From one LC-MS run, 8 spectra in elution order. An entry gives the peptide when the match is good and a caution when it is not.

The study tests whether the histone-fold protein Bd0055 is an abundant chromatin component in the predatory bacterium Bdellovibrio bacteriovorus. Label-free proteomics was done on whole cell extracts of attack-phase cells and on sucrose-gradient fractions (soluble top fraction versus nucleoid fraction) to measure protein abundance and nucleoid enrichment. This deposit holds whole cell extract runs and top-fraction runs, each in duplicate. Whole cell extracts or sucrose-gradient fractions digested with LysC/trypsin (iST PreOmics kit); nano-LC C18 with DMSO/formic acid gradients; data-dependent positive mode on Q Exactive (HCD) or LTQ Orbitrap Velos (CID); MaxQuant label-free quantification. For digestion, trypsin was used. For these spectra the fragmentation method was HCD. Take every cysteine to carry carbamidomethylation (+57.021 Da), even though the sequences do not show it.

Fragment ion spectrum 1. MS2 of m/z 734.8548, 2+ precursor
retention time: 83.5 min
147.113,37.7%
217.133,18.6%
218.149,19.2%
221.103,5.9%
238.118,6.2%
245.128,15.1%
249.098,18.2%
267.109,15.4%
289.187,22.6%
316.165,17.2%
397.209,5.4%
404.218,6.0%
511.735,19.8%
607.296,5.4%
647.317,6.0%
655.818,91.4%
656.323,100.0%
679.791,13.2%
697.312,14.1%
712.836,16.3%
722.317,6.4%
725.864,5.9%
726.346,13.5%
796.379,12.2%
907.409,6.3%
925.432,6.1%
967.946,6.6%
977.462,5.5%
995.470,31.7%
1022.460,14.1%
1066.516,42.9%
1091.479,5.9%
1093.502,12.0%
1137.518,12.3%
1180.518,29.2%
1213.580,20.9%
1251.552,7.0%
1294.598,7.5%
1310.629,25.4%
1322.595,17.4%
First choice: GTPFAAQVAAEDAAK, carrying a sodium ion in place of a proton (+21.982 Da) at an undetermined site [90%]
Marked peaks:
147.113,37.7% <y1>
217.133,18.6% <internal PF-CO>
218.149,19.2% <y2>
221.103,5.9% <n/a>
238.118,6.2% <b3-H2O>
245.128,15.1% <internal PF>
249.098,18.2% <n/a>
267.109,15.4% <n/a>
289.187,22.6% <y3>
316.165,17.2% <internal PFA>
397.209,5.4% <n/a>
404.218,6.0% <y4>
511.735,19.8% <n/a>
607.296,5.4% <y12++>
647.317,6.0% <n/a>
655.818,91.4% <y13++>
656.323,100.0% <y13++ isotope>
679.791,13.2% <n/a>
697.312,14.1% <y7>
712.836,16.3% <n/a>
722.317,6.4% <n/a>
725.864,5.9% <n/a>
726.346,13.5% <prec-NH3++>
796.379,12.2% <y8>
907.409,6.3% <y9-NH3>
925.432,6.1% <n/a>
967.946,6.6% <n/a>
977.462,5.5% <y10-H2O>
995.470,31.7% <y10>
1022.460,14.1% <n/a>
1066.516,42.9% <y11>
1091.479,5.9% <n/a>
1093.502,12.0% <n/a>
1137.518,12.3% <n/a>
1180.518,29.2% <b12>
1213.580,20.9% <y12>
1251.552,7.0% <b13>
1294.598,7.5% <a14>
1310.629,25.4% <y13>
1322.595,17.4% <b14>

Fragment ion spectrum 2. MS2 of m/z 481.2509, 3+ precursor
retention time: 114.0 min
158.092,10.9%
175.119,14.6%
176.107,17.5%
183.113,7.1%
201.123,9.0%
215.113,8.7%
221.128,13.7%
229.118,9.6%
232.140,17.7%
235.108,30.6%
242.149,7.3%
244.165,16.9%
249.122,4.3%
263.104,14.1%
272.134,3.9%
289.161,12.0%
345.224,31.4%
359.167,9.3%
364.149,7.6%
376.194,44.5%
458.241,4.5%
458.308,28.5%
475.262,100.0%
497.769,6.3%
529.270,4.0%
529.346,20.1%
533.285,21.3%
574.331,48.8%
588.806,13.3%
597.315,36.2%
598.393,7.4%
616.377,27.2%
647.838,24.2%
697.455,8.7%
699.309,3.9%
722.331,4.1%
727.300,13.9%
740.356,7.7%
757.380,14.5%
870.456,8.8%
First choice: FTQAGAEVSALLGR with a sodium ion in place of a proton (+21.982 Da) (unlocalised) [90%]
Marked peaks:
158.092,10.9% <y1-NH3>
175.119,14.6% <y1>
176.107,17.5% <n/a>
183.113,7.1% <n/a>
201.123,9.0% <n/a>
215.113,8.7% <y2-NH3>
221.128,13.7% <a2>
229.118,9.6% <n/a>
232.140,17.7% <y2>
235.108,30.6% <n/a>
242.149,7.3% <n/a>
244.165,16.9% <n/a>
249.122,4.3% <b2>
263.104,14.1% <n/a>
272.134,3.9% <n/a>
289.161,12.0% <n/a>
345.224,31.4% <y3>
359.167,9.3% <b3-H2O>
364.149,7.6% <n/a>
376.194,44.5% <n/a>
458.241,4.5% <n/a>
458.308,28.5% <y4>
475.262,100.0% <n/a>
497.769,6.3% <y10++>
529.270,4.0% <n/a>
529.346,20.1% <y5>
533.285,21.3% <y11++>
574.331,48.8% <n/a>
588.806,13.3% <y12-NH3++>
597.315,36.2% <y12++>
598.393,7.4% <n/a>
616.377,27.2% <y6>
647.838,24.2% <y13++>
697.455,8.7% <n/a>
699.309,3.9% <a7>
722.331,4.1% <n/a>
727.300,13.9% <b7>
740.356,7.7% <n/a>
757.380,14.5% <n/a>
870.456,8.8% <n/a>

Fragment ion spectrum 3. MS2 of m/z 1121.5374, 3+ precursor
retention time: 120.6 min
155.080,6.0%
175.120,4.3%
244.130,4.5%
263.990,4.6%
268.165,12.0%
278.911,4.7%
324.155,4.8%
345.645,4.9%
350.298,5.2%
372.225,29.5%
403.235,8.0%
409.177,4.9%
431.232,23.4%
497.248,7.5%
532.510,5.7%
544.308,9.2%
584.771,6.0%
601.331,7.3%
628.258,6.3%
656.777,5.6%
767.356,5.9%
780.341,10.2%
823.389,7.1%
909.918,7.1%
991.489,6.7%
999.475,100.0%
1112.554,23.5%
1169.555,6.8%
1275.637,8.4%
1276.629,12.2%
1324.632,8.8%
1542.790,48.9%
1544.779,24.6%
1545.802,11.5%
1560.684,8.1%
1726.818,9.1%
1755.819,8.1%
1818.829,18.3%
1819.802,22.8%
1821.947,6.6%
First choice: NEPRPIEANM[+15.9949]CFTIEPGLYIPADDASAPQK picked at isotope +2 [90%]
Calculated monoisotopic mass: 3359.5802 Da
Marked peaks:
155.080,6.0% <internal PG>
175.120,4.3% <n/a>
244.130,4.5% <n/a>
263.990,4.6% <n/a>
268.165,12.0% <internal PGL>
278.911,4.7% <n/a>
324.155,4.8% <n/a>
345.645,4.9% <n/a>
350.298,5.2% <n/a>
372.225,29.5% <y3>
403.235,8.0% <n/a>
409.177,4.9% <n/a>
431.232,23.4% <internal PGLY>
497.248,7.5% <b4>
532.510,5.7% <n/a>
544.308,9.2% <n/a>
584.771,6.0% <b10++>
601.331,7.3% <y6>
628.258,6.3% <n/a>
656.777,5.6% <n/a>
767.356,5.9% <n/a>
780.341,10.2% <b13-NH3++>
823.389,7.1% <n/a>
909.918,7.1% <b15++>
991.489,6.7% <n/a>
999.475,100.0% <y10>
1112.554,23.5% <y11>
1169.555,6.8% <n/a>
1275.637,8.4% <y12>
1276.629,12.2% <n/a>
1324.632,8.8% <n/a>
1542.790,48.9% <y15>
1544.779,24.6% <n/a>
1545.802,11.5% <n/a>
1560.684,8.1% <n/a>
1726.818,9.1% <n/a>
1755.819,8.1% <n/a>
1818.829,18.3% <b15>
1819.802,22.8% <n/a>
1821.947,6.6% <n/a>

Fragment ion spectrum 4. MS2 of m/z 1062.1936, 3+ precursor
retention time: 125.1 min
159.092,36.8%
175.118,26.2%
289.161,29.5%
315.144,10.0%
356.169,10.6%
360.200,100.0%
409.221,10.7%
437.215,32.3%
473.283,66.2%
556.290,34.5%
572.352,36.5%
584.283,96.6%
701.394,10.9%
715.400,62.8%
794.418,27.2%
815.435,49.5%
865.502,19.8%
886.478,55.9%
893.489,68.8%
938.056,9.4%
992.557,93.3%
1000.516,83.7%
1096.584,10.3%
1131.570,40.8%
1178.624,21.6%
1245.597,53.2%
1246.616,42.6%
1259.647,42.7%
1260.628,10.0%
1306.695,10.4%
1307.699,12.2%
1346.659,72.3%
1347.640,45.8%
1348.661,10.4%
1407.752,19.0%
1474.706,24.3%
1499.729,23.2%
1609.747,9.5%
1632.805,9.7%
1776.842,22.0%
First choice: LDAHFPLVVWQTGSGTQTNMNANEVIANR picked at isotope +1 [99%]
Calculated monoisotopic mass: 3182.5567 Da
Marked peaks:
159.092,36.8% <imm W>
175.118,26.2% <y1>
289.161,29.5% <y2>
315.144,10.0% <internal WQ>
356.169,10.6% <internal AHF>
360.200,100.0% <y3>
409.221,10.7% <a4>
437.215,32.3% <b4>
473.283,66.2% <y4>
556.290,34.5% <a5>
572.352,36.5% <y5>
584.283,96.6% <b5>
701.394,10.9% <y6>
715.400,62.8% <n/a>
794.418,27.2% <b7>
815.435,49.5% <y7>
865.502,19.8% <n/a>
886.478,55.9% <y8>
893.489,68.8% <b8>
938.056,9.4% <n/a>
992.557,93.3% <b9>
1000.516,83.7% <y9>
1096.584,10.3% <n/a>
1131.570,40.8% <y10>
1178.624,21.6% <b10>
1245.597,53.2% <y11>
1246.616,42.6% <n/a>
1259.647,42.7% <n/a>
1260.628,10.0% <n/a>
1306.695,10.4% <b11>
1307.699,12.2% <b11 isotope>
1346.659,72.3% <y12>
1347.640,45.8% <b25-NH3++>
1348.661,10.4% <n/a>
1407.752,19.0% <b12>
1474.706,24.3% <y13>
1499.729,23.2% <n/a>
1609.747,9.5% <n/a>
1632.805,9.7% <n/a>
1776.842,22.0% <y17>

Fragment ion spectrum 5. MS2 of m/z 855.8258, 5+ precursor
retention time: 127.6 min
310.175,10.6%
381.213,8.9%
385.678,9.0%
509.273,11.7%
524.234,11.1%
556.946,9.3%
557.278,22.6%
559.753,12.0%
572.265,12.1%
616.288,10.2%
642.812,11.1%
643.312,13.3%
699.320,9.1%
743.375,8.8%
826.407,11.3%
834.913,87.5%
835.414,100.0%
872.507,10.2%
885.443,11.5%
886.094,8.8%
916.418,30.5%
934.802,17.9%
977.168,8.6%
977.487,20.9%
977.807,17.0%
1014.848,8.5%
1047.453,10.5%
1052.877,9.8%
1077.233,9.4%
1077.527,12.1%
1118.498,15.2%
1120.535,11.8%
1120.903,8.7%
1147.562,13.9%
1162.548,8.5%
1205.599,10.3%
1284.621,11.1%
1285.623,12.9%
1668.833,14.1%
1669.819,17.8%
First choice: VAMQDATAQMALLQFMLAGKDEAAVPSTVHCDHLIQAYK picked at isotope +2 [90%]
Calculated monoisotopic mass: 4272.0840 Da
Marked peaks:
310.175,10.6% <y2>
381.213,8.9% <y3>
385.678,9.0% <n/a>
509.273,11.7% <y4>
524.234,11.1% <n/a>
556.946,9.3% <y14+++>
557.278,22.6% <y14+++ isotope>
559.753,12.0% <n/a>
572.265,12.1% <n/a>
616.288,10.2% <b6>
642.812,11.1% <y10++>
643.312,13.3% <y10++ isotope>
699.320,9.1% <b7-H2O>
743.375,8.8% <n/a>
826.407,11.3% <y14-NH3++>
834.913,87.5% <y14++>
835.414,100.0% <y14++ isotope>
872.507,10.2% <y7>
885.443,11.5% <y24+++>
886.094,8.8% <n/a>
916.418,30.5% <b9>
934.802,17.9% <n/a>
977.168,8.6% <y26+++>
977.487,20.9% <n/a>
977.807,17.0% <n/a>
1014.848,8.5% <y27+++>
1047.453,10.5% <b10>
1052.877,9.8% <n/a>
1077.233,9.4% <n/a>
1077.527,12.1% <y19++>
1118.498,15.2% <b11>
1120.535,11.8% <n/a>
1120.903,8.7% <n/a>
1147.562,13.9% <y9>
1162.548,8.5% <n/a>
1205.599,10.3% <y22++>
1284.621,11.1% <y10>
1285.623,12.9% <y10 isotope>
1668.833,14.1% <y14>
1669.819,17.8% <n/a>

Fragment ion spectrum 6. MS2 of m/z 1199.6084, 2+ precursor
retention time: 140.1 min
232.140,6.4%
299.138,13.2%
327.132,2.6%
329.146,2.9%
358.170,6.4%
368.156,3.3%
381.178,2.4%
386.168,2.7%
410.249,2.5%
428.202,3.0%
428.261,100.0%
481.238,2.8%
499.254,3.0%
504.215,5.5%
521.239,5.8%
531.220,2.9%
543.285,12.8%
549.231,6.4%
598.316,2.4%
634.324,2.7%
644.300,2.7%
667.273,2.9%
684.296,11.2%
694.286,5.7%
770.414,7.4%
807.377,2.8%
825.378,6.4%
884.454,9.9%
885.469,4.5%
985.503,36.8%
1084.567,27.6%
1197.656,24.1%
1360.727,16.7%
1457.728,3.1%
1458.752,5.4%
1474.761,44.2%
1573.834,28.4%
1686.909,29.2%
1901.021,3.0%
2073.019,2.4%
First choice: YYGN[+0.9840]GGVLVNYLVTNNLDPVGR [80%]
Marked peaks:
232.140,6.4% <y2>
299.138,13.2% <a2>
327.132,2.6% <b2>
329.146,2.9% <internal N[+0.9840]GGV>
358.170,6.4% <n/a>
368.156,3.3% <n/a>
381.178,2.4% <n/a>
386.168,2.7% <n/a>
410.249,2.5% <y4-H2O>
428.202,3.0% <n/a>
428.261,100.0% <y4>
481.238,2.8% <n/a>
499.254,3.0% <n/a>
504.215,5.5% <n/a>
521.239,5.8% <n/a>
531.220,2.9% <n/a>
543.285,12.8% <y5>
549.231,6.4% <n/a>
598.316,2.4% <n/a>
634.324,2.7% <n/a>
644.300,2.7% <n/a>
667.273,2.9% <n/a>
684.296,11.2% <n/a>
694.286,5.7% <b7-H2O>
770.414,7.4% <y7>
807.377,2.8% <n/a>
825.378,6.4% <b8>
884.454,9.9% <y8>
885.469,4.5% <n/a>
985.503,36.8% <y9>
1084.567,27.6% <y10>
1197.656,24.1% <y11>
1360.727,16.7% <y12>
1457.728,3.1% <y13-NH3>
1458.752,5.4% <n/a>
1474.761,44.2% <y13>
1573.834,28.4% <y14>
1686.909,29.2% <y15>
1901.021,3.0% <n/a>
2073.019,2.4% <n/a>

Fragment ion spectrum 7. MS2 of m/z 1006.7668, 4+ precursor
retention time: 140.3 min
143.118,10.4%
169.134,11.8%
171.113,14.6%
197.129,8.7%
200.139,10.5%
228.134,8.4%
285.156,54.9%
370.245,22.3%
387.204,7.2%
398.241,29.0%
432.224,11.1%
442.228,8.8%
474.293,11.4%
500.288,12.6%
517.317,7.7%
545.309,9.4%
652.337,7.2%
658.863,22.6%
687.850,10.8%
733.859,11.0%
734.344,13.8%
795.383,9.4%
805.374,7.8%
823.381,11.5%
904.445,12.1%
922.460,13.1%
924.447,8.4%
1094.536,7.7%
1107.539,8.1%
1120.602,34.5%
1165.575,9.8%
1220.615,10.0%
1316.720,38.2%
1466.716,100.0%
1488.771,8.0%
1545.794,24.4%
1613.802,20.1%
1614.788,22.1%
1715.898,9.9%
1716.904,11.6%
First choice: SGTLTYEAVGQLTALGIGQSTCVGIGGDPVNGTNFIDVLK picked at isotope +1 [90%]
Calculated monoisotopic mass: 4022.0307 Da
Marked peaks:
143.118,10.4% <n/a>
169.134,11.8% <n/a>
171.113,14.6% <n/a>
197.129,8.7% <n/a>
200.139,10.5% <n/a>
228.134,8.4% <internal AVG>
285.156,54.9% <internal VGQ>
370.245,22.3% <n/a>
387.204,7.2% <n/a>
398.241,29.0% <internal VGQL>
432.224,11.1% <n/a>
442.228,8.8% <b5-H2O>
474.293,11.4% <y4>
500.288,12.6% <n/a>
517.317,7.7% <n/a>
545.309,9.4% <n/a>
652.337,7.2% <n/a>
658.863,22.6% <y12++>
687.850,10.8% <n/a>
733.859,11.0% <n/a>
734.344,13.8% <b7-H2O>
795.383,9.4% <n/a>
805.374,7.8% <b8-H2O>
823.381,11.5% <b8>
904.445,12.1% <b9-H2O>
922.460,13.1% <b9>
924.447,8.4% <n/a>
1094.536,7.7% <n/a>
1107.539,8.1% <b11>
1120.602,34.5% <y10>
1165.575,9.8% <y23-H2O++>
1220.615,10.0% <b12>
1316.720,38.2% <y12>
1466.716,100.0% <n/a>
1488.771,8.0% <y14>
1545.794,24.4% <y15>
1613.802,20.1% <n/a>
1614.788,22.1% <n/a>
1715.898,9.9% <y17>
1716.904,11.6% <y17 isotope>

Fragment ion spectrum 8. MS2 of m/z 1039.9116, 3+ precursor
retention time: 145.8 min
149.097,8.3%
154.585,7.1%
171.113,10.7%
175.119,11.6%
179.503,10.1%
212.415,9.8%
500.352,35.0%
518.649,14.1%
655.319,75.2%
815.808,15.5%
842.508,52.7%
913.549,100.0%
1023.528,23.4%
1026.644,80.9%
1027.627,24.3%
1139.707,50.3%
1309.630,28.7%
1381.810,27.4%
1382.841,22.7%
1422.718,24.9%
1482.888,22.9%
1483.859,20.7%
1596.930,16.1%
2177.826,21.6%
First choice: TPPELASDIVDNGIVLTGGGALLANLDVLLR picked at isotope +1 [90%]
Calculated monoisotopic mass: 3115.7129 Da
Marked peaks:
149.097,8.3% <n/a>
154.585,7.1% <n/a>
171.113,10.7% <a2>
175.119,11.6% <y1>
179.503,10.1% <n/a>
212.415,9.8% <n/a>
500.352,35.0% <y4>
518.649,14.1% <n/a>
655.319,75.2% <n/a>
815.808,15.5% <n/a>
842.508,52.7% <y7>
913.549,100.0% <y8>
1023.528,23.4% <b10>
1026.644,80.9% <y9>
1027.627,24.3% <n/a>
1139.707,50.3% <y10>
1309.630,28.7% <b13>
1381.810,27.4% <y14>
1382.841,22.7% <n/a>
1422.718,24.9% <b14>
1482.888,22.9% <y15>
1483.859,20.7% <n/a>
1596.930,16.1% <n/a>
2177.826,21.6% <n/a>